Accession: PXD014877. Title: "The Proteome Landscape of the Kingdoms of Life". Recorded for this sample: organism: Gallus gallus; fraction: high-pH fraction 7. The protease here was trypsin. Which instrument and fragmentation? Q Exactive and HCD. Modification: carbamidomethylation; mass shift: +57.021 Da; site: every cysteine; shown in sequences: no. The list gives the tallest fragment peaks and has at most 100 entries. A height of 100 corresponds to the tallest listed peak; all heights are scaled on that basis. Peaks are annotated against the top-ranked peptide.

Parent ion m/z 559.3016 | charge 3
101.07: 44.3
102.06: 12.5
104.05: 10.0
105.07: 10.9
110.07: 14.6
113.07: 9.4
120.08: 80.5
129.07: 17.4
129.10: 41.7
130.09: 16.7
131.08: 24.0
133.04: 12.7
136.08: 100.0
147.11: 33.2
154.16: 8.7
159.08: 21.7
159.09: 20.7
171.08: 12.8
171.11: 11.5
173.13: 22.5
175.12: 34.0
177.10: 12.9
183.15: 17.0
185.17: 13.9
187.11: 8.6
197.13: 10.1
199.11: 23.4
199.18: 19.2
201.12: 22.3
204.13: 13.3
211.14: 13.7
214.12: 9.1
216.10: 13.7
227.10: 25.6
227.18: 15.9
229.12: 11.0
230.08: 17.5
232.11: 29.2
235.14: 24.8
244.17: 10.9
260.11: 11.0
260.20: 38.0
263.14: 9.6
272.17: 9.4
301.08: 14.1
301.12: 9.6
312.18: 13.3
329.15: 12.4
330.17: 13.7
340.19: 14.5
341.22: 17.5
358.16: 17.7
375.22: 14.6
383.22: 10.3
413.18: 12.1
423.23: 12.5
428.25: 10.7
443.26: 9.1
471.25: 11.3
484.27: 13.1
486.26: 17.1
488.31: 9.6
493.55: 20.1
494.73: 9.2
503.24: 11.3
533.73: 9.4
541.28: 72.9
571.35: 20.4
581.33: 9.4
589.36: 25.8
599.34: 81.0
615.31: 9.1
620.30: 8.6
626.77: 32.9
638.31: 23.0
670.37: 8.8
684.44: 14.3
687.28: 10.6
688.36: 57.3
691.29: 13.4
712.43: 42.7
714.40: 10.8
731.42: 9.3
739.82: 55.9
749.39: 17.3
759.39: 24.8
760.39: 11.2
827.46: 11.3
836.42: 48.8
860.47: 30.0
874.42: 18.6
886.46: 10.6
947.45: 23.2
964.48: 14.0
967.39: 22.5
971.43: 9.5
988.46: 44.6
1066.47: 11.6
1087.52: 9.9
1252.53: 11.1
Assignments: {"147.11": "y1 +K", "260.20": "y2 +L", "375.22": "y3 +D", "488.31": "y4 +L", "589.36": "y5 +T", "749.39": "y6 +C", "836.42": "y7 +S", "964.48": "y8 +Q", "486.26": "b4", "599.34": "b5 +L", "712.43": "b6 +I", "129.10": "y1-H2O", "130.09": "y1-NH3", "571.35": "y5-H2O", "947.45": "y8-NH3", "340.19": "b3-NH3", "581.33": "b5-H2O", "358.16": "int. LDE", "471.25": "int. LDEL", "101.07": "immonium Q", "102.06": "immonium E", "133.04": "immonium C(cam)"}
Sequence: KLDELIQSCTLDLK
Chance of being right: 99%
Elemental formula: C72H126N18O25S
Calculated monoisotopic mass: 1674.8862 Da
Mass error: -1.9 ppm
Bonds covered: 10 of 13
Order taken from the database: K1-E4